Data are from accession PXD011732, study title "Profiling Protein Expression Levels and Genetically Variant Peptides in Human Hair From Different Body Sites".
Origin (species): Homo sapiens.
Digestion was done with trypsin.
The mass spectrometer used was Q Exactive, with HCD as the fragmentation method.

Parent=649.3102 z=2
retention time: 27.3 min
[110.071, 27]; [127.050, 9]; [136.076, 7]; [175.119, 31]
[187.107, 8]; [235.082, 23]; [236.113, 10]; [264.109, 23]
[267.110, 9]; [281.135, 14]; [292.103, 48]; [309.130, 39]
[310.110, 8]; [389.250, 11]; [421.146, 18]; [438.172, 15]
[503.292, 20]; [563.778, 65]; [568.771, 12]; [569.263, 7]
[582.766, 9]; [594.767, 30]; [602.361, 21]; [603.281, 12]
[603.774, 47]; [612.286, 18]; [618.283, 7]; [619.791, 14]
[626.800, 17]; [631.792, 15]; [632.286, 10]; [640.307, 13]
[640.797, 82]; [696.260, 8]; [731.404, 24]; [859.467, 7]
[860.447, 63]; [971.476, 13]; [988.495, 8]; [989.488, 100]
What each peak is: [(175.119, "y1"), (389.250, "y3"), (503.292, "y4"), (602.361, "y5"), (731.404, "y6"), (860.447, "y7"), (989.488, "y8"), (563.778, "y9++"), (309.130, "b2"), (438.172, "b3"), (696.260, "b5"), (971.476, "y8-H2O"), (292.103, "b2-NH3"), (421.146, "b3-NH3"), (281.135, "a2"), (640.307, "parent-H2O++"), (640.797, "parent-NH3++"), (267.110, "int HE"), (110.071, "Imm-H")]
Candidate: [+57.0215]-NHEEEVNTLR
Match confidence: 0.60
Other possibilities: NH[+57.0215]EEEVNTLR (0.25); something unlisted (0.15)
Species: Homo sapiens
Precursor neutral mass: 1296.606 Da